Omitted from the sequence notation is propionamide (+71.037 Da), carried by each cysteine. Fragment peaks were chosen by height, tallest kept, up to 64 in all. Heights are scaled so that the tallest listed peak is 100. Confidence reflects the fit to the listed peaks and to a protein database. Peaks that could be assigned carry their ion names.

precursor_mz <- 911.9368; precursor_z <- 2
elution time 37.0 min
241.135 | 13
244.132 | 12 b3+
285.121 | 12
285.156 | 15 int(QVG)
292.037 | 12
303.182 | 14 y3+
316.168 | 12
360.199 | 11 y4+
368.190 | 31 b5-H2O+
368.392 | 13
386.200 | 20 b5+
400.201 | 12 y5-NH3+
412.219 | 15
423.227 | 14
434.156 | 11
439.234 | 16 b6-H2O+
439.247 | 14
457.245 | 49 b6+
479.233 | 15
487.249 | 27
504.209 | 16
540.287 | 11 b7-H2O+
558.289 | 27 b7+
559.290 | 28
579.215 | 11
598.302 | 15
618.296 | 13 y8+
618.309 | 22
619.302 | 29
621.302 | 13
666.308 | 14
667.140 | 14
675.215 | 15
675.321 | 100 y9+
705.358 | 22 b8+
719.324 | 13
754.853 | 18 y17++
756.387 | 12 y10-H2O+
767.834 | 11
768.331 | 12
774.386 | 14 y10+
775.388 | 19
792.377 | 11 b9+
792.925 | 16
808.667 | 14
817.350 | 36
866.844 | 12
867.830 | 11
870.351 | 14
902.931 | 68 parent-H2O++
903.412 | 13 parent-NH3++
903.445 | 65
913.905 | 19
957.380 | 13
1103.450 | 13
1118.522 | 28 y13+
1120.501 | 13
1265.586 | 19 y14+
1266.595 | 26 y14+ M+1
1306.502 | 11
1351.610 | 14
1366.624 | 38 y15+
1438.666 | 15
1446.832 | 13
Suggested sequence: TAAAAATFSEQVGGGSGGAGR
Reliability: confident
Calculated mass: 1821.8606 Da
Precursor mass error: -0.8 ppm
Intensity explained: 47%
Cleavages seen: 12 of 20
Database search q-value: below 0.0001
From protein: Synapsin-1 (SYN1, P17600)
Precursor neutral mass: 1821.859 Da
Peptide ends: one end was not made by the enzyme
Residues whose order the peaks leave open: T1-A3, E10-Q11, G14-G17, A19-R21

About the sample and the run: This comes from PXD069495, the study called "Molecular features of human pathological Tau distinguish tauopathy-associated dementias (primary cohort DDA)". The sample was prepared from Homo sapiens. Sample conditions: material: cerebral cortex; clinical group: chronic traumatic encephalopathy; extract: sarkosyl-insoluble fraction. The peptides come from proteins digested with trypsin. Instrument | timsTOF Pro.